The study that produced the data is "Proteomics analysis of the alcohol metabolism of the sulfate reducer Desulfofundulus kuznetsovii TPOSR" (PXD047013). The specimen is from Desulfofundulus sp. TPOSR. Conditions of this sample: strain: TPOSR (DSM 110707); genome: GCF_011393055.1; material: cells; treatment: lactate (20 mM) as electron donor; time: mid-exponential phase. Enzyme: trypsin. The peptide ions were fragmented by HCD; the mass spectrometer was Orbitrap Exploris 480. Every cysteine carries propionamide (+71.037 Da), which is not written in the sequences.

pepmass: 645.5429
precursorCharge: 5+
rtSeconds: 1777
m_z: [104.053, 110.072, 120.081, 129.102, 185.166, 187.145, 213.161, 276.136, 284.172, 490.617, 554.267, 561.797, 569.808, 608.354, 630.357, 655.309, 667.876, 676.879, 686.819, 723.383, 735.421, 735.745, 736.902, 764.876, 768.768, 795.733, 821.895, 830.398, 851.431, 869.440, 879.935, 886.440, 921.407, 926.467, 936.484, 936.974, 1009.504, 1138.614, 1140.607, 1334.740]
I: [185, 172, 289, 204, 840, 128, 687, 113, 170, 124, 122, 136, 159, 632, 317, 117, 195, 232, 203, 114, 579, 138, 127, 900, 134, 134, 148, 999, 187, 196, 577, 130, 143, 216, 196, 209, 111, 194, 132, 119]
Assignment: VLISAPAKNEDITIVMGVNEDKYDPAQHR (confidence 0.60); alternatively something unlisted (confidence 0.40)
Precursor neutral mass: 3222.678 Da
Fragment ions: y11^2+ = 686.819, b2 = 213.161, b11 = 1138.614, b11^2+ = 569.808, b13^2+ = 676.879, b13-18 = 1334.740, b13-18^2+ = 667.876, a2 = 185.166, internal-PAKNED = 655.309, imm(M) = 104.053, imm(H) = 110.072